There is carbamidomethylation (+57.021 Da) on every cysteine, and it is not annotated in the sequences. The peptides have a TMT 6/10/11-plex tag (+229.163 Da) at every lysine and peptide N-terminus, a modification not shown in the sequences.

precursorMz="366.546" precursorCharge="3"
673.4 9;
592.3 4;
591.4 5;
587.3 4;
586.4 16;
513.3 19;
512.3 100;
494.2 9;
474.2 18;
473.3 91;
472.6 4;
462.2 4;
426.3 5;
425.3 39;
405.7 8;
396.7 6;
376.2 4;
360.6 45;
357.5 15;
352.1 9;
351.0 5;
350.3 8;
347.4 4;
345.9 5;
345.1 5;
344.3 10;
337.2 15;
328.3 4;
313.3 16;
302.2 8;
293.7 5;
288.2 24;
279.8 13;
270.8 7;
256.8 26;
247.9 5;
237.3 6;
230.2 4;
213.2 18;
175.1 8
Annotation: 175.1 [y1], 213.2 [y3(2+)], 256.8 [y4(2+)], 288.2 [y2], 313.3 [y5(2+)], 328.3 [b4-18(2+)], 337.2 [b4(2+)], 344.3 [b1], 360.6 [parent-18(3+)], 396.7 [b5-18(2+)], 405.7 [b5(2+)], 425.3 [y3], 426.3 [y3 isotope], 462.2 [b6(2+)], 473.3 [b2], 474.2 [b2 isotope], 512.3 [y4], 513.3 [y4 isotope], 586.4 [b3], 587.3 [b3 isotope], 673.4 [b4]
Best hit: NEISHLR (confidence 0.99)
PTMs: only the fixed ones | Monoisotopic mass: 1096.6192 Da | Cleavages seen: 6 of 6 | From protein: Guanylate-binding protein 3 (Gbp3, Q61107) | Residues: 567-573 | Species: Mus musculus | Observed mass: 1096.616 Da | Residues the ladder does not order: none

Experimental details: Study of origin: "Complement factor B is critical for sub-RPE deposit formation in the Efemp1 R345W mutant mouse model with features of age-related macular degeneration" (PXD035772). Species: Mus musculus. Cleaved with trypsin. Spectra were recorded on Orbitrap Fusion Lumos using CID fragmentation. Fragment m/z values are accurate only to about 0.5.